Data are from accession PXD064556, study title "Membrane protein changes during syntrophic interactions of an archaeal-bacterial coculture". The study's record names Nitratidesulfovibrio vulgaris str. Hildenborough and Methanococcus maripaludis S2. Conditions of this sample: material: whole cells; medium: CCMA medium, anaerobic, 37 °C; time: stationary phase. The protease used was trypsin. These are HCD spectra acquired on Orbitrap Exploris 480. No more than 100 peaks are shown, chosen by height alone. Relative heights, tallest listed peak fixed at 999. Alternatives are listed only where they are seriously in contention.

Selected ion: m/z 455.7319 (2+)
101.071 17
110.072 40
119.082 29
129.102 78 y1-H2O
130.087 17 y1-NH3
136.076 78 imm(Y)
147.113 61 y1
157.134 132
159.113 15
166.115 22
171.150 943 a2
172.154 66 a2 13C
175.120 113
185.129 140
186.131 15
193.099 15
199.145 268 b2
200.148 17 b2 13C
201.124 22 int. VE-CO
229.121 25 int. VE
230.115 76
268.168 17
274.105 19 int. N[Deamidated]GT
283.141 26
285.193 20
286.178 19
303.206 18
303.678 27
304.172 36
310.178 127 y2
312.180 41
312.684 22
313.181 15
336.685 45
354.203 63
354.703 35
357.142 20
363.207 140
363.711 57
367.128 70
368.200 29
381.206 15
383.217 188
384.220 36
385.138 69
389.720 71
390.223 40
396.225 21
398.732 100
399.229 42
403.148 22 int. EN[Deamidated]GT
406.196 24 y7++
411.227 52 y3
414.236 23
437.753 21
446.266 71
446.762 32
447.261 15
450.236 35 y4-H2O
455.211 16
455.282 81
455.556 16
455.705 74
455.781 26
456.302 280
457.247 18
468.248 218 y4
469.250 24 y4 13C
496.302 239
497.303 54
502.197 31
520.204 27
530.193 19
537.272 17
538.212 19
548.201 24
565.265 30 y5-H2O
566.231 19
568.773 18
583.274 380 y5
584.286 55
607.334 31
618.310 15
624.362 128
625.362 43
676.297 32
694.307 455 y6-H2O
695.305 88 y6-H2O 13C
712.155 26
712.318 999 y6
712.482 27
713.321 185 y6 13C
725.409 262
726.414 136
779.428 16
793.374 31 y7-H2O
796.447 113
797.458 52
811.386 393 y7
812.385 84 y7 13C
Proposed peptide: VVEN[Deamidated]GTYK (very strong, 99%)
Formula: C40H63N9O15 | Calculated monoisotopic mass: 909.4444 Da | Error: +5.4 ppm | Share of listed intensity explained: 54% | From protein: Methenyltetrahydromethanopterin cyclohydrolase (mch, Q6LY02) | Organism: Methanococcus maripaludis